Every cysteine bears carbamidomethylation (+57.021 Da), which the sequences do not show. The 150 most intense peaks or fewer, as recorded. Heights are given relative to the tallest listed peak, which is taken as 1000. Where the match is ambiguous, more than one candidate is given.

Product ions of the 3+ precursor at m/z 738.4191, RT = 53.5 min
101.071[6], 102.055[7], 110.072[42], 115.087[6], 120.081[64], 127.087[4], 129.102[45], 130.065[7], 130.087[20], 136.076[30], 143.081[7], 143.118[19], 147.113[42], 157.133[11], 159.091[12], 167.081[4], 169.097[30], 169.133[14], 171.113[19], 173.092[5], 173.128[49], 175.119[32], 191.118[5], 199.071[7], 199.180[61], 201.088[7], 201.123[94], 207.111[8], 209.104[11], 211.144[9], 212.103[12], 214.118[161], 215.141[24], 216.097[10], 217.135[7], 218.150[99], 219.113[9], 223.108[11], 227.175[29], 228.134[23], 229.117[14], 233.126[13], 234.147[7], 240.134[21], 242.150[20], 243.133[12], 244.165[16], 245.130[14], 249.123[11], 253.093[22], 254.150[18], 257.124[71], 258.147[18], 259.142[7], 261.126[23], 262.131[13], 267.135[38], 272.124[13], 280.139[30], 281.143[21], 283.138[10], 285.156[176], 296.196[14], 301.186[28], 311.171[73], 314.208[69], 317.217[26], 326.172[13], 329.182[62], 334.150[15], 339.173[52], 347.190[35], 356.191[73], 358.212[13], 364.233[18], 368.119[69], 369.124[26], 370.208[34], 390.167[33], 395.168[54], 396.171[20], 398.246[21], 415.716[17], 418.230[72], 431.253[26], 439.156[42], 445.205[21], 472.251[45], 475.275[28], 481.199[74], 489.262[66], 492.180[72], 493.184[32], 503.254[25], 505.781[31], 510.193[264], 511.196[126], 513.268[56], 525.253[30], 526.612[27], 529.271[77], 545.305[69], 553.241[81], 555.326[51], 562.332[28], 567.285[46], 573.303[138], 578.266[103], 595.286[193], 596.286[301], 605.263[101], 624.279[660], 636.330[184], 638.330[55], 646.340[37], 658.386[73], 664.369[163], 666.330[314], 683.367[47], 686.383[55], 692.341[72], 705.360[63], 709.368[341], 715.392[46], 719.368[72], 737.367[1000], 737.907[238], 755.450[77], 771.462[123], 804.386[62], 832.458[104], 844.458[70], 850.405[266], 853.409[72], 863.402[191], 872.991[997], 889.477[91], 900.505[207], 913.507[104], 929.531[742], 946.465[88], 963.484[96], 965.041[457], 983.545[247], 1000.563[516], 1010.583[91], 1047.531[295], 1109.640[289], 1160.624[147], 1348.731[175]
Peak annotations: 147.113 = y1 +K, 218.150 = y2 +A, 347.190 = y3 +E, 418.230 = y4 +A, 489.262 = y5 +A, 636.330 = y6 +F, 832.458 = y8 +PV, 889.477 = y9 +G, 872.991 = y17(2+), 929.531 = y18(2+) +L, 965.041 = y19(2+) +A, 1000.563 = y20(2+) +A, 214.118 = b2 +VN, 285.156 = b3 +A, 356.191 = b4 +A, 129.102 = y1-18, 130.087 = y1-17, 201.123 = y2-17, 329.182 = y3-18, 242.150 = int ALG, 254.150 = int GPV, 257.124 = int NAA, 272.124 = int AAE, 358.212 = int PFL, 370.208 = int NAAL, 102.055 = immonium E, 120.081 = immonium F
Proposed peptides: {"VNAALGALRPFLTGPVFAAEAK": "confident"}
Calculated mass: 2212.2368 Da
Mass error: -0.6 ppm
Intensity explained: 32%
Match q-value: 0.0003
Neutral mass: 2212.235 Da
Residues the ladder does not order: V1-N2, G6-T13, P15-V16

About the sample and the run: The material is from Polytomella sp. SAG 198.80. The sample: strain: SAG 198.80; material: cells; medium: HBP medium with butyrate (1 gC/L); time: exponential growth phase. Proteins were digested with trypsin. Tandem mass spectra were obtained on Q Exactive HF.